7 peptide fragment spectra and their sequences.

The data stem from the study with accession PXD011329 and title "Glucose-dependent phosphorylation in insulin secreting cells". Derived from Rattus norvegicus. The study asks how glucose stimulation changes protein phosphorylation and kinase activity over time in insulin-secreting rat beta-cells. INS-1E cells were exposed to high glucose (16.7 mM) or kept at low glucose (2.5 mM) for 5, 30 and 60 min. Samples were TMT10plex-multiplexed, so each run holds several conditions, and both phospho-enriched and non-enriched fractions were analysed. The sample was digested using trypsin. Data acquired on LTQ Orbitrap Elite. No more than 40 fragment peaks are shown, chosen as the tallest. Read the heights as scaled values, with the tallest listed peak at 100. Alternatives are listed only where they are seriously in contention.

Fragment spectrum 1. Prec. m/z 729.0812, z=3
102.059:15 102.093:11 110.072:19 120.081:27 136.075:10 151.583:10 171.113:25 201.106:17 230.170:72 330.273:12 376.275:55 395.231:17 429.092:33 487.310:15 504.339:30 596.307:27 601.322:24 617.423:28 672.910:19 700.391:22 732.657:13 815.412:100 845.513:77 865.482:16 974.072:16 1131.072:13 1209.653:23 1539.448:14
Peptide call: (+229.16)-ENAGVDPTLTIPMIQK(+229.16) - probable, 90%
Identified fragments:
376.275: y1
504.339: y2
617.423: y3
845.513: y5
601.322: b4
700.391: b5
815.412: b6
487.310: y2-NH3
1209.653: b10-H2O
230.170: cleaved tag

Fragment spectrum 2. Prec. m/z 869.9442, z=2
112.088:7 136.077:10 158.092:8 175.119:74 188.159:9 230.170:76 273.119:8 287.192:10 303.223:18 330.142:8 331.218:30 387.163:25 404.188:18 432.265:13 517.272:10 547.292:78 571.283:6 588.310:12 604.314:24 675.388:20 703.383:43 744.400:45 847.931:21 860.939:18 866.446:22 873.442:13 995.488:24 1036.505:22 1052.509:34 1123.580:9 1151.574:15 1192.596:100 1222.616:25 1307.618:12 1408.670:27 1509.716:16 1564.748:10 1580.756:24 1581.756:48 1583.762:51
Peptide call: (+229.16)-TTDGVYEGVAIGGDR - confident, 99%
Identified fragments:
175.119: y1
404.188: y4
517.272: y5
588.310: y6
744.400: y8
873.442: y9
1036.505: y10
1192.596: y12
1307.618: y13
1408.670: y14
331.218: b1
432.265: b2
547.292: b3
604.314: b4
703.383: b5
866.446: b6
995.488: b7
1052.509: b8
1151.574: b9
1222.616: b10
158.092: y1-NH3
273.119: y2-NH3
330.142: y3-NH3
387.163: y4-NH3
571.283: y6-NH3
303.223: a1
675.388: a5
1123.580: a9
860.939: precursor-H2O++
112.088: imm R-NH3
136.077: imm Y
230.170: cleaved tag

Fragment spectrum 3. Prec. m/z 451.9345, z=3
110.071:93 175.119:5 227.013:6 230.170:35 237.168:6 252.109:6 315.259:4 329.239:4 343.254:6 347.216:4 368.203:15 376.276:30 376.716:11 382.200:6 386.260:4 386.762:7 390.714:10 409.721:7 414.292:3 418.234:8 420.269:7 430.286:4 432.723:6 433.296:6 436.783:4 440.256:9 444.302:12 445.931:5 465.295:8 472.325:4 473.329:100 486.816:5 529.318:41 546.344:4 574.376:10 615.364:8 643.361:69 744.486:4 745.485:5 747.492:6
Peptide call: (+229.16)-IADNHTPK(+229.16) - confident, 99%
Identified fragments:
376.276: y1
473.329: y2
237.168: y2++
574.376: y3
343.254: b1
414.292: b2
529.318: b3
643.361: b4
390.714: b5++
347.216: y4-H2O++
382.200: b5-NH3++
432.723: b6-NH3++
315.259: a1
615.364: a4
445.931: precursor-H2O+++
252.109: internal-NH
110.071: imm H
230.170: cleaved tag

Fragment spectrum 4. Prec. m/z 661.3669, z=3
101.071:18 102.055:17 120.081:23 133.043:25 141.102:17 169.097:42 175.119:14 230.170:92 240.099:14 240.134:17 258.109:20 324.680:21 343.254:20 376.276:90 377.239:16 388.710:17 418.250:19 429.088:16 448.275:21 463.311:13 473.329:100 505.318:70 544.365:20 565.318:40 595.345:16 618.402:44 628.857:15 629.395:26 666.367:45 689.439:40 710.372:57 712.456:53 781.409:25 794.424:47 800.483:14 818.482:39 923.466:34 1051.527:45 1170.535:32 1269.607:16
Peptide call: (+229.16)-TSFTQEQIEALEK(+229.16) - confident, 99%
Identified fragments:
376.276: y1
505.318: y2
618.402: y3
689.439: y4
818.482: y5
418.250: b2
565.318: b3
666.367: b4
794.424: b5
923.466: b6
1051.527: b7
240.099: internal-QE-H2O
258.109: internal-QE
101.071: imm Q
102.055: imm E
120.081: imm F
230.170: cleaved tag

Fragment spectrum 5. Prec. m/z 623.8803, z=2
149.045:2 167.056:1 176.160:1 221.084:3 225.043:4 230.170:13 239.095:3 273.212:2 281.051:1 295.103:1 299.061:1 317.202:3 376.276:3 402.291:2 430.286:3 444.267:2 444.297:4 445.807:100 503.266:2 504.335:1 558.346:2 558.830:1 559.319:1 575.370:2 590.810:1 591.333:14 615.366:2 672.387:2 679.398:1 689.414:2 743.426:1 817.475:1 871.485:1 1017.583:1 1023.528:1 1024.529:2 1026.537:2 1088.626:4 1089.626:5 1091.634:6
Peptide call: (+229.16)-SLQNAQK(+229.16) - probable, 90%
Identified fragments:
376.276: y1
504.335: y2
575.370: y3
689.414: y4
817.475: y5
317.202: b1
430.286: b2
558.346: b3
672.387: b4
743.426: b5
871.485: b6
402.291: a2
615.366: precursor-NH3++
230.170: cleaved tag

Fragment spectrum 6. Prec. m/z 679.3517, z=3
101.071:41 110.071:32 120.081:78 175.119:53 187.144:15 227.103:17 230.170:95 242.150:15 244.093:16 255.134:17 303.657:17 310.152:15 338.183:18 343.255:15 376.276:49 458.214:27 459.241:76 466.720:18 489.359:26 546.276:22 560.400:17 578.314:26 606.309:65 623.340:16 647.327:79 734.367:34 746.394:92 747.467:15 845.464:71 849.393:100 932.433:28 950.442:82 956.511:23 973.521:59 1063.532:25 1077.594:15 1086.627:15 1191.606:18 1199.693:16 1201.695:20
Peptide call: (+229.16)-DNFQDTLQVVTAHYR - confident, 99%
Identified fragments:
175.119: y1
338.183: y2
546.276: y4
647.327: y5
746.394: y6
845.464: y7
973.521: y8
459.241: b2
606.309: b3
734.367: b4
849.393: b5
950.442: b6
1063.532: b7
458.214: y3-NH3
932.433: b6-H2O
578.314: a3
242.150: internal-LQ
244.093: internal-QD
310.152: internal-TAH
101.071: imm Q
110.071: imm H
120.081: imm F
230.170: cleaved tag

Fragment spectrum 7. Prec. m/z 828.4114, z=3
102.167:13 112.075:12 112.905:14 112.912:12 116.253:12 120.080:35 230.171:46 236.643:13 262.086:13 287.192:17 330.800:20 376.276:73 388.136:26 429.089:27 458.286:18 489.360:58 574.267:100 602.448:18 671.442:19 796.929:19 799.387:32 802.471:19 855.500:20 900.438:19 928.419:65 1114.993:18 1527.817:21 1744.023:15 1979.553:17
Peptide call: (+229.16)-GDGDPQEPGDEFFNM(+15.99)LIK(+229.16) - probable, 90%
Identified fragments:
376.276: y1
489.360: y2
602.448: y3
287.192: b1
574.267: b4
928.419: b7
262.086: internal-NM(+15.99)
120.080: imm F
230.171: cleaved tag